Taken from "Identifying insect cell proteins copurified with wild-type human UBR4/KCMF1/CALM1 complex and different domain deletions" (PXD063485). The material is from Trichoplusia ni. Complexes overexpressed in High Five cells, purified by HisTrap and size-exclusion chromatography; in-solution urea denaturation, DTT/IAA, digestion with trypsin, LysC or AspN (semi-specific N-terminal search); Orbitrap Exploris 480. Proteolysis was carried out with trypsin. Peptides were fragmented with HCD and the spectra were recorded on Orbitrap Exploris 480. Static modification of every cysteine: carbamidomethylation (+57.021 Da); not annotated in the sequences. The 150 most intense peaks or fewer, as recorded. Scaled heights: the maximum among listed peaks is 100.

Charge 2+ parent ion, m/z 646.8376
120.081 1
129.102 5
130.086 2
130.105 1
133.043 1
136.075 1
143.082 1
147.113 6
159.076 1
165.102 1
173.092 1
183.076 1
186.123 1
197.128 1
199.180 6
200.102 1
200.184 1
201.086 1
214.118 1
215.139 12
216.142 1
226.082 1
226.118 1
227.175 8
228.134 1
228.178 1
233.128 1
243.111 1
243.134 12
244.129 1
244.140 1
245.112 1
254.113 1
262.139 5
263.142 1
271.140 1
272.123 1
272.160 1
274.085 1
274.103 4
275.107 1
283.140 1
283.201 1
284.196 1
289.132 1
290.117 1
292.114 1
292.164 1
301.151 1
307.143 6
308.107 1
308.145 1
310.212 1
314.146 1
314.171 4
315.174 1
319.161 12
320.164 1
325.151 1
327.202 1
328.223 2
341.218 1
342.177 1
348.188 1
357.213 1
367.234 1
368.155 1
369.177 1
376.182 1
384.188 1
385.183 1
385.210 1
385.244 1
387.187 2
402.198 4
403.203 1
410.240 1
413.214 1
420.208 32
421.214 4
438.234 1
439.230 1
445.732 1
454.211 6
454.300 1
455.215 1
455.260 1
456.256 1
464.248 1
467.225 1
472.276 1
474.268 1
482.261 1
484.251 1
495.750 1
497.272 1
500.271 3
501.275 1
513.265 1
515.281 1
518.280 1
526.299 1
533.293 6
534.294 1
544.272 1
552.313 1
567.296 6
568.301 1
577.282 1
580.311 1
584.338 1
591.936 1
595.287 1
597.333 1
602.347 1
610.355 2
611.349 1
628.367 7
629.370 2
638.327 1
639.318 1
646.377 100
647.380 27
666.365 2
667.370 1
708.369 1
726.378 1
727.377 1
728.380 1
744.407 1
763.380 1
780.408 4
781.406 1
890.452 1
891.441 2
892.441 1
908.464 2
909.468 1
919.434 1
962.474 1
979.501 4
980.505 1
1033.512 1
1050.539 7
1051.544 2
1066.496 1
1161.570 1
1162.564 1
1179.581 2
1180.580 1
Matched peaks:
147.113  y1 +K
307.143  y2 +C
454.211  y3 +F
567.296  y4 +L
666.365  y5 +V
780.408  y6 +N
908.464  y7 +Q
979.501  y8 +A
1050.539  y9 +A
1179.581  y10 +E
243.134  b2 +LE
314.171  b3 +A
385.210  b4 +A
513.265  b5 +Q
726.378  b7 +NV
129.102  y1-H2O
130.086  y1-NH3
289.132  y2-H2O
290.117  y2-NH3
763.380  y6-NH3
891.441  y7-NH3
962.474  y8-NH3
1033.512  y9-NH3
1161.570  y10-H2O
708.369  b7-H2O
215.139  a2
357.213  a4
638.327  precursor-NH3²⁺
254.113  internal EAA-H2O
271.140  internal AAQ
272.123  internal EAA
314.146  internal AQN
327.202  internal NVL
342.177  internal QNV
385.183  internal AAQN
413.214  internal AQNV
455.260  internal QNVL
474.268  internal NVLF
120.081  immonium F
133.043  immonium C(cam)
130.105  y1-H2O isotope
216.142  a2 isotope
308.145  y2 isotope
315.174  b3 isotope
455.215  y3 isotope
568.301  y4 isotope
667.370  y5 isotope
727.377  b7 isotope
728.380  b7 2nd isotope
781.406  y6 isotope
892.441  y7-NH3 isotope
909.468  y7 isotope
980.505  y8 isotope
1051.544  y9 isotope
1162.564  y10-H2O isotope
1180.580  y10 isotope
Putative peptide: LEAAQNVLFCK
Match probability: 99%
Modified residues: only the fixed ones
Molecular formula: C57H93N15O17S
Monoisotopic mass: 1291.6595 Da
Error: +0.9 ppm
Protein: Mediator of RNA polymerase II transcription subunit 17 (LOC113497471, A0A7E5VWX9)
Position in protein: 286-296
Organism: Trichoplusia ni
Observed mass: 1291.661 Da
Stretches of unproven order: none